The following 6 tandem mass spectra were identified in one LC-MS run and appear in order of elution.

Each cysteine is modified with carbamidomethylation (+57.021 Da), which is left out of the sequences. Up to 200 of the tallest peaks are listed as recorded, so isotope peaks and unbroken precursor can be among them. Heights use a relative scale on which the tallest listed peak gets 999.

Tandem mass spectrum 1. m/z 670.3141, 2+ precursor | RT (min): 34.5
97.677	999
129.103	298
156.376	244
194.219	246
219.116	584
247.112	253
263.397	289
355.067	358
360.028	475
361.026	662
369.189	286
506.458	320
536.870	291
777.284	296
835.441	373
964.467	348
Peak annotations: 835.441 [y7], 964.467 [y8 +E], 247.112 [b2 +M(+15.99)V], 129.103 [y1-H2O], 219.116 [a2]
Possible identities:
1. M(+15.99)VEESMENVKK [fairly confident]
Mods: oxidation on M1
Calculated mass: 1338.6159 Da
Mass error: -1.7 ppm
Bonds covered: 3 of 10
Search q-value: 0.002
Measured neutral mass: 1338.614 Da

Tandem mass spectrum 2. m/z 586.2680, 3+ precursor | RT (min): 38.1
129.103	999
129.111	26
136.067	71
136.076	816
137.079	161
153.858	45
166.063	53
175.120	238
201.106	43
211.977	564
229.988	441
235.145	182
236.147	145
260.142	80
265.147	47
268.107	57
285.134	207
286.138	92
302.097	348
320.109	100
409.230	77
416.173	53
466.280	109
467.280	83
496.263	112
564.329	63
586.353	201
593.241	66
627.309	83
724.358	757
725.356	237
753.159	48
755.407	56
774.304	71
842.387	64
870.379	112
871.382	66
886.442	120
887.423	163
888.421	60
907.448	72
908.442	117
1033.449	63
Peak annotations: 175.120 [y1 +R], 409.230 [y3 +PH], 496.263 [y4 +S], 627.309 [y5 +M], 724.358 [y6 +P], 887.423 [y7 +Y], 260.142 [b2 +MK], 870.379 [b7], 1033.449 [b8 +Y], 842.387 [a7], 136.076 [Y immonium], 137.079 [Y immonium isotope], 725.356 [y6 isotope], 871.382 [b7 isotope], 888.421 [y7 isotope]
Possible identities:
1. MKENETHYPMSPHR [confident]
Mods: none
Calculated mass: 1755.7821 Da
Mass error: +0.0 ppm
Bonds covered: 7 of 13
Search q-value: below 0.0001
Measured neutral mass: 1755.782 Da

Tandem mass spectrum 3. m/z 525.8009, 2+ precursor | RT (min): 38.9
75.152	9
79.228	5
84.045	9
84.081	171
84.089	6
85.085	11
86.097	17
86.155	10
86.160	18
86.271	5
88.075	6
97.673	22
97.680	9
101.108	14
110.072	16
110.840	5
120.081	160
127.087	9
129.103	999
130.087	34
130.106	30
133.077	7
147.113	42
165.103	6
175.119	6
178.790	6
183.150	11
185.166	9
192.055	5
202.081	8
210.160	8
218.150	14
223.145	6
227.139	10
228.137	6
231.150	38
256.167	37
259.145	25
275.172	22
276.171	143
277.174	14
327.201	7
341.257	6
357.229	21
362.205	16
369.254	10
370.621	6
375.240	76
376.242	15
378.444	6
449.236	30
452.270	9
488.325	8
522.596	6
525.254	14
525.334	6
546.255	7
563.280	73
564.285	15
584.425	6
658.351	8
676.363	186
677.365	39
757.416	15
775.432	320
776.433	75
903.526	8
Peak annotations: 147.113 [y1 +K], 218.150 [y2 +A], 275.172 [y3 +G], 362.205 [y4 +S], 449.236 [y5 +S], 563.280 [y6 +N], 676.363 [y7 +L], 775.432 [y8 +V], 903.526 [y9 +K], 452.270 [y9^2+], 276.171 [b2 +FK], 375.240 [b3 +V], 488.325 [b4 +L], 129.103 [y1-H2O], 130.087 [y1-NH3], 546.255 [y6-NH3], 658.351 [y7-H2O], 757.416 [y8-H2O], 259.145 [b2-NH3], 357.229 [b3-H2O], 202.081 [int. NS], 228.137 [int. LN], 327.201 [int. VLN], 341.257 [int. KVL], 84.081 [K-NH3 immonium], 86.097 [L/I immonium], 101.108 [K immonium], 120.081 [F immonium], 85.085 [K-NH3 immonium isotope], 130.106 [y1-H2O isotope], 277.174 [b2 isotope], 376.242 [b3 isotope], 564.285 [y6 isotope], 677.365 [y7 isotope], 776.433 [y8 isotope]
Possible identities:
1. FKVLNSSGAK [confident]
Mods: none
Calculated mass: 1049.5869 Da
Mass error: +0.3 ppm
Bonds covered: 9 of 9
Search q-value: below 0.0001
Measured neutral mass: 1049.587 Da

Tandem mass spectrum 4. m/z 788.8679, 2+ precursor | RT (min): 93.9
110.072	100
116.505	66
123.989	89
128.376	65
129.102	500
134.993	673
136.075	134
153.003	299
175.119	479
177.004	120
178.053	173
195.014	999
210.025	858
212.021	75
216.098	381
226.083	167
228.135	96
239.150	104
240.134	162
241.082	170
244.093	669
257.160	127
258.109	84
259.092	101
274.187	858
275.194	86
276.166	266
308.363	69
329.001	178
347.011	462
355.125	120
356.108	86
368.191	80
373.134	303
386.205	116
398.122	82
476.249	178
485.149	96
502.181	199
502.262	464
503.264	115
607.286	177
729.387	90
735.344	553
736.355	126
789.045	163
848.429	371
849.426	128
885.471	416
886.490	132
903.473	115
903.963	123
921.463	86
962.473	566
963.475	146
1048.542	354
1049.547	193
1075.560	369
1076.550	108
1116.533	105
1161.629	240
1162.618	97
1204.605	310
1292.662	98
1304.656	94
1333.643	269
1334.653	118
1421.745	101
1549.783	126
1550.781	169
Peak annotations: 175.119 [y1 +R], 274.187 [y2 +V], 476.249 [y4 +SD], 607.286 [y5 +M], 735.344 [y6 +Q], 848.429 [y7 +I], 962.473 [y8 +N], 1075.560 [y9 +L], 1204.605 [y10 +E], 1333.643 [y11 +E], 244.093 [b2 +NE], 373.134 [b3 +E], 502.181 [b4 +E], 257.160 [y2-NH3], 226.083 [b2-H2O], 355.125 [b3-H2O], 356.108 [b3-NH3], 485.149 [b4-NH3], 216.098 [a2], 228.135 [int. LN], 241.082 [int. EE-H2O], 259.092 [int. EE], 849.426 [y7 isotope], 963.475 [y8 isotope], 1334.653 [y11 isotope]
Possible identities:
1. NEEELNIQMSDVR [confident]
Mods: none
Calculated mass: 1575.7199 Da
Mass error: +0.9 ppm
Bonds covered: 10 of 12
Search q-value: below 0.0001
Measured neutral mass: 1575.721 Da

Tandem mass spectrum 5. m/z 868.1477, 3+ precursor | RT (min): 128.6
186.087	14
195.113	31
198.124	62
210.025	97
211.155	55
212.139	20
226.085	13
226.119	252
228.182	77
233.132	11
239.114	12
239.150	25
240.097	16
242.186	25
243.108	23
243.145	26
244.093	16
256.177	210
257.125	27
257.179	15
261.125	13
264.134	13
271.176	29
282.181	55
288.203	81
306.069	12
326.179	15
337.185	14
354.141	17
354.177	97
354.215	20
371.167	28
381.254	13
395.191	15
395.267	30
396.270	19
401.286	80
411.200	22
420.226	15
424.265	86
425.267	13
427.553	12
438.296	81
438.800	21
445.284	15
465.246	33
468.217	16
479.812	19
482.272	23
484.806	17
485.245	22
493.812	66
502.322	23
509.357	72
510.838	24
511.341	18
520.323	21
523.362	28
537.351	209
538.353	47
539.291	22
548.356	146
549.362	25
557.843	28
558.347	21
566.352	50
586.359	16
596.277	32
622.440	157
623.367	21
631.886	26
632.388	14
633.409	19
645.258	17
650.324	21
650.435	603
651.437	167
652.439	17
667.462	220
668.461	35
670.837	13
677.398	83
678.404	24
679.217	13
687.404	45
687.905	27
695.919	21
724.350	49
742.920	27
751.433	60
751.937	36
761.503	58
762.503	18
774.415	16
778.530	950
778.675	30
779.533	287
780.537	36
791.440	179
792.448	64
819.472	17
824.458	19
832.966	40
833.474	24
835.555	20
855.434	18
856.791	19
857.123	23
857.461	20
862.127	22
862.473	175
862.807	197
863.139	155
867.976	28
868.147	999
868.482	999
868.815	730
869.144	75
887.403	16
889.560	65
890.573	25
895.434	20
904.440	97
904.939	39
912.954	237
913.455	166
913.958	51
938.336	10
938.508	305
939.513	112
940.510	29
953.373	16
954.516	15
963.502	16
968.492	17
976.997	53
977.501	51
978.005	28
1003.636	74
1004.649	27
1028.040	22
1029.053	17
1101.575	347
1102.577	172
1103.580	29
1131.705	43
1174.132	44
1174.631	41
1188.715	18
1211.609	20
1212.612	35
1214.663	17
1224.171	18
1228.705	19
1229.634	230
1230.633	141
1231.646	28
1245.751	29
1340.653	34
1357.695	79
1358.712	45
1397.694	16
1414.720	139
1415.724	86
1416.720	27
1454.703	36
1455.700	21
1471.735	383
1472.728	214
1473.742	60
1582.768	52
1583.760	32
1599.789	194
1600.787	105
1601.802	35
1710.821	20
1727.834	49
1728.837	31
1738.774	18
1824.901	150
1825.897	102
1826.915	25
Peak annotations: 288.203 [y2 +IR], 401.286 [y3 +L], 548.356 [y4 +F], 677.398 [y5 +E], 791.440 [y6 +N], 938.508 [y7 +F], 1101.575 [y8 +Y], 1229.634 [y9 +Q], 1357.695 [y10 +Q], 1414.720 [y11 +G], 1471.735 [y12 +G], 1599.789 [y13 +Q], 1727.834 [y14 +Q], 1824.901 [y15 +P], 912.954 [y15^2+], 976.997 [y16^2+ +K], 1174.132 [y20^2+], 256.177 [b2 +RV], 424.265 [b4 +PA], 537.351 [b5 +L], 650.435 [b6 +L], 778.530 [b7 +K], 438.296 [b8^2+ +P], 1003.636 [b9 +Q], 502.322 [b9^2+], 1131.705 [b10 +Q], 566.352 [b10^2+], 1188.715 [b11 +G], 1245.751 [b12 +G], 623.367 [b12^2+], 687.404 [b13^2+ +Q], 751.433 [b14^2+ +Q], 832.966 [b15^2+ +Y], 1028.040 [b18^2+ +FNE], 1214.663 [b21^2+ +FLI], 271.176 [y2-NH3], 774.415 [y6-NH3], 1211.609 [y9-H2O], 1212.612 [y9-NH3], 1340.653 [y10-NH3], 670.837 [y10-NH3^2+], 1397.694 [y11-NH3], 1454.703 [y12-NH3], 1582.768 [y13-NH3], 1710.821 [y14-NH3], 855.434 [y14-H2O^2+], 904.440 [y15-NH3^2+], 968.492 [y16-NH3^2+], 239.150 [b2-NH3], 520.323 [b5-NH3], 633.409 [b6-NH3], 761.503 [b7-NH3], 381.254 [b7-NH3^2+], 493.812 [b9-NH3^2+], 557.843 [b10-NH3^2+], 586.359 [b11-NH3^2+], 1228.705 [b12-NH3], 742.920 [b14-NH3^2+], 824.458 [b15-NH3^2+], 954.516 [b17-H2O^2+], 228.182 [a2], 396.270 [a4], 509.357 [a5], 622.440 [a6], 862.473 [prec-NH3^3+], 868.147 [prec^3+], 186.087 [int. QG], 198.124 [int. PQ-CO], 226.119 [int. PQ], 242.186 [int. LK], 243.108 [int. QGG], 244.093 [int. NE], 257.125 [int. QQ], 282.181 [int. PAL], 354.177 [int. PQQ], 354.215 [int. KPQ], 371.167 [int. QQGG], 395.267 [int. PALL], 411.200 [int. PQQG], 468.217 [int. PQQGG], 482.272 [int. KPQQ], 523.362 [int. PALLK], 596.277 [int. PQQGGQ], 257.179 [b2 isotope], 425.267 [b4 isotope], 438.800 [b8^2+ isotope], 538.353 [b5 isotope], 549.362 [y4 isotope], 558.347 [b10-NH3^2+ isotope], 651.437 [b6 isotope], 652.439 [b6 2nd isotope], 678.404 [y5 isotope], 687.905 [b13^2+ isotope], 751.937 [b14^2+ isotope], 762.503 [b7-NH3 isotope], 779.533 [b7 isotope], 780.537 [b7 2nd isotope], 792.448 [y6 isotope], 833.474 [b15^2+ isotope], 862.807 [prec-NH3^3+ isotope], 863.139 [prec-NH3^3+ 2nd isotope], 868.482 [prec^3+ isotope], 868.815 [prec^3+ 2nd isotope], 869.144 [prec^3+ 3rd isotope], 904.939 [y15-NH3^2+ isotope], 913.455 [y15^2+ isotope], 913.958 [y15^2+ 2nd isotope], 939.513 [y7 isotope], 940.510 [y7 2nd isotope], 977.501 [y16^2+ isotope], 978.005 [y16^2+ 2nd isotope], 1102.577 [y8 isotope], 1103.580 [y8 2nd isotope], 1174.631 [y20^2+ isotope], 1230.633 [y9 isotope], 1231.646 [y9 2nd isotope], 1415.724 [y11 isotope], 1416.720 [y11 2nd isotope], 1455.700 [y12-NH3 isotope], 1472.728 [y12 isotope], 1473.742 [y12 2nd isotope], 1583.760 [y13-NH3 isotope], 1600.787 [y13 isotope], 1601.802 [y13 2nd isotope], 1728.837 [y14 isotope], 1825.897 [y15 isotope], 1826.915 [y15 2nd isotope]
Possible identities:
1. RVPALLKPQQGGQQYFNEFLIR [confident]
Mods: none
Calculated mass: 2601.4180 Da
Mass error: +1.3 ppm
Bonds covered: 19 of 21
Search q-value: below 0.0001
Measured neutral mass: 2601.421 Da

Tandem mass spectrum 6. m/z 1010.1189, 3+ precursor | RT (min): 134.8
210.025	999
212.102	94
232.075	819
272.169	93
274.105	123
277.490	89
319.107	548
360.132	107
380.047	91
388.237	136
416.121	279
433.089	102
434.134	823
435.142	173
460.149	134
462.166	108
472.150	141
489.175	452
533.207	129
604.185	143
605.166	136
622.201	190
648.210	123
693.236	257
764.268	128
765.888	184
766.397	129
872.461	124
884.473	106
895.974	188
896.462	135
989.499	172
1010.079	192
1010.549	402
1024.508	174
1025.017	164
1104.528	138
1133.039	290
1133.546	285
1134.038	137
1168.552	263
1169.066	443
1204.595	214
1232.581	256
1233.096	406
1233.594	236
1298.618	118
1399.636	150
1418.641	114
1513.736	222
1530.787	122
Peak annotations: 388.237 [y3 +GRR], 872.461 [y9], 1530.787 [y15], 765.888 [y15^2+], 895.974 [y17^2+ +LF], 1024.508 [y20^2+ +AAD], 1104.528 [y21^2+ +C], 1133.039 [y22^2+ +G], 1168.552 [y23^2+ +A], 1232.581 [y25^2+ +GA], 232.075 [b2 +CA], 319.107 [b3 +S], 434.134 [b4 +D], 622.201 [b6 +MG], 693.236 [b7 +A], 764.268 [b8 +A], 1513.736 [y15-NH3], 416.121 [b4-H2O], 604.185 [b6-H2O], 274.105 [int. ASD], 360.132 [int. AAGC], 766.397 [y15^2+ isotope], 1025.017 [y20^2+ isotope], 1133.546 [y22^2+ isotope], 1134.038 [y22^2+ 2nd isotope]
Possible identities:
1. CASDMGAAGCAADLFPTELSMAAAAAEGRR [fairly confident]
Mods: only the fixed ones
Calculated mass: 3027.3307 Da
Mass error: +1.4 ppm
Bonds covered: 13 of 29
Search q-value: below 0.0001
Measured neutral mass: 3027.335 Da

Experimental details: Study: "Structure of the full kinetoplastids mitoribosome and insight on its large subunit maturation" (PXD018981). Organisms in this study: Leishmania tarentolae and Trypanosoma cruzi cruzi. Cryo-EM study of mitoribosomes purified from the kinetoplastid parasites Leishmania tarentolae and Trypanosoma cruzi. Proteomics of the purified mitoribosome samples identifies their protein composition. The two species are analysed separately, without a treatment comparison. The proteins were cleaved with trypsin. Note that the data were acquired on Q Exactive with HCD fragmentation.